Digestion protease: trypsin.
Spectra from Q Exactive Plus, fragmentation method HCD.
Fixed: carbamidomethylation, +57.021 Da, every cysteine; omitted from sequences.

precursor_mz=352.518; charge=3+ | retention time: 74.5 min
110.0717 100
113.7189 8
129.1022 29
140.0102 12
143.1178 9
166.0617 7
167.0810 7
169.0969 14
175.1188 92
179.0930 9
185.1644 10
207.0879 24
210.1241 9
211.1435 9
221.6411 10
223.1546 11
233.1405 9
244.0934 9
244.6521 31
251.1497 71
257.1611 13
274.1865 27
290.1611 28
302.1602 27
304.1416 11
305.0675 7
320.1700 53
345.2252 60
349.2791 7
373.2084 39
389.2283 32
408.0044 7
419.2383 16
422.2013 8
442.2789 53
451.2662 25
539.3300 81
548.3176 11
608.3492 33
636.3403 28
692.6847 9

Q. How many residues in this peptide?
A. 9 residues long.

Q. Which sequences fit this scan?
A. VLHS(+79.97)PPAVR
ID confidence: secure

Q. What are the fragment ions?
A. 110.0717 (imm(H)) | 169.0969 (int(PA)) | 175.1188 (y1) | 185.1644 (a2) | 210.1241 (b4-H3PO4++) | 221.6411 (y4++) | 223.1546 (int(LH-CO)) | 251.1497 (int(LH)) | 257.1611 (y2-NH3) | 274.1865 (y2) | 345.2252 (y3) | 373.2084 (y7-H3PO4++) | 419.2383 (b4-H3PO4) | 422.2013 (y7++) | 442.2789 (y4) | 539.3300 (y5) | 608.3492 (y6-H3PO4)

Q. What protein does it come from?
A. Microtubule cross-linking factor 1 (MTCL1, Q9Y4B5), residues 1511 to 1519.

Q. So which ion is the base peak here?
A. m/z 110.0717 is imm(H): the immonium ion of histidine.

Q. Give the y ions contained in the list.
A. y1, y2, y3, y4, y5 and y7.

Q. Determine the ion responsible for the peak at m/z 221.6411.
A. The ion observed at m/z 221.6411 is y4++. It represents the last 4 residues (PAVR), charge 2+.